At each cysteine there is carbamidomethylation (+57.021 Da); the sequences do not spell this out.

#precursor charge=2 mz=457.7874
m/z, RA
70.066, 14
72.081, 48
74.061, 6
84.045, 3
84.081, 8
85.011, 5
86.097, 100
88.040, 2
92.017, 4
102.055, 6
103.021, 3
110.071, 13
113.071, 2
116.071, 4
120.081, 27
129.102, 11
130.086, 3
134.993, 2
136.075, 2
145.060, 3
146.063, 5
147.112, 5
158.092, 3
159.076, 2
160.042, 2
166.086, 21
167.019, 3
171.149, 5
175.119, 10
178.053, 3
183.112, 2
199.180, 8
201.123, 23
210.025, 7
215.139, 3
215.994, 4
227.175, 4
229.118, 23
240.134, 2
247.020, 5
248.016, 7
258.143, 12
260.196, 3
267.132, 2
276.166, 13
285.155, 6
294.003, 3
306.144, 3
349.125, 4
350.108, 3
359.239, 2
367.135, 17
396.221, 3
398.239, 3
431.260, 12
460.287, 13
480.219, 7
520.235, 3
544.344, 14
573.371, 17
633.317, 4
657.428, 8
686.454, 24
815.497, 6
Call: SGLLLGNLK (prob. 90%)
Molecular formula: C41H75N11O12
Explained intensity: 32%
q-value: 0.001
Protein: Protein-glutamine gamma-glutamyltransferase E (TGM3, Q08188)
Residues: 635-643
Organism: Homo sapiens
Measured neutral mass: 913.560 Da
Peptide ends: one end was not made by the enzyme
Residues the ladder does not order: S1-G2, G6-N7
Annotated peaks: 147.11 [y1]; 260.20 [y2]; 431.26 [y4]; 544.34 [y5]; 657.43 [y6]; 145.06 [b2]; 258.14 [b3]; 129.10 [y1-H2O]; 130.09 [y1-NH3]; 240.13 [b3-H2O]; 285.16 [internal-LGN]; 398.24 [internal-LLGN]; 84.08 [imm. K-NH3]; 86.10 [imm. L/I]

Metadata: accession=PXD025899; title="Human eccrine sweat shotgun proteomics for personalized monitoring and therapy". Taxon: Homo sapiens. Experimental condition: material: eccrine sweat; clinical group: healthy. Proteins were cut into peptides with trypsin. For these measurements the instrument was Q Exactive Plus. Where isotope peaks gave a fragment's charge, it was converted to its singly charged m/z.